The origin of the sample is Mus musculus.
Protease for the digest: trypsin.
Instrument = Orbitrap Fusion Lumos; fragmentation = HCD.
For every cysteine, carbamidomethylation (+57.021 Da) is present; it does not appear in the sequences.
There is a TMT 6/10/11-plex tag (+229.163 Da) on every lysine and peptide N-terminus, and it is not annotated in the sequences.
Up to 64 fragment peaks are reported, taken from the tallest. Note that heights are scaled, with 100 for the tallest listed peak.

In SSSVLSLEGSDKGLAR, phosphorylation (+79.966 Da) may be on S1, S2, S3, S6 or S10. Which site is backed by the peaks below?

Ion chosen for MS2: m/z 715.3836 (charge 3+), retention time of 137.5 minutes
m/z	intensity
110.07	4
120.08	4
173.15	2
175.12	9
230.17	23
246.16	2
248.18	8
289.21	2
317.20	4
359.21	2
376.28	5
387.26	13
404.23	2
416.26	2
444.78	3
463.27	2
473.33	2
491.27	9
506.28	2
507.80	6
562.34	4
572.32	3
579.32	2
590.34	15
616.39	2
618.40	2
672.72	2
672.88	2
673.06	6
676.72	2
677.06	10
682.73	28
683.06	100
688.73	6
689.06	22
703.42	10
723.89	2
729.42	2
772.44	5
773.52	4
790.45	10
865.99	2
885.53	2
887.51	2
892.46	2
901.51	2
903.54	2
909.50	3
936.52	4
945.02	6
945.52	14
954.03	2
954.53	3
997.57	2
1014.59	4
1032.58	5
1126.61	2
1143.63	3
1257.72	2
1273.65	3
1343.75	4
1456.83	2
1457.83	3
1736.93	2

The peptide is SSSVLSLEGS(ph)DKGLAR, with the modification on S10. Take b6 at 790.45 and b7 at 903.54: this evidence fits S10 and not S6. On the basis of b4 at 590.34, b5 at 703.42 and b6 at 790.45, the site that fits is S10, not S3. What is seen for b4 at 590.34, b5 at 703.42 and b6 at 790.45 fits S10 and does not fit S2.

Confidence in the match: secure, 99%
Peak annotations: y1 = 175.12; y2 = 246.16; y4 = 416.26; y5 = 773.52; y5^2+ = 387.26; y6^2+ = 444.78; b1 = 317.20; b2 = 404.23; b3 = 491.27; b4 = 590.34; b5 = 703.42; b6 = 790.45; b7 = 903.54; b8 = 1032.58; y8-98 = 1014.59; y8-98^2+ = 507.80; y9-98 = 1143.63; y11-98 = 1343.75; y12-98 = 1456.83; b4-18 = 572.32; b6-18 = 772.44; b7-18 = 885.53; b11-98 = 1273.65; a1 = 289.21; a3 = 463.27; a4 = 562.34; precursor-98^3+ = 682.73; tag ion = 230.17; y12-98 13C = 1457.83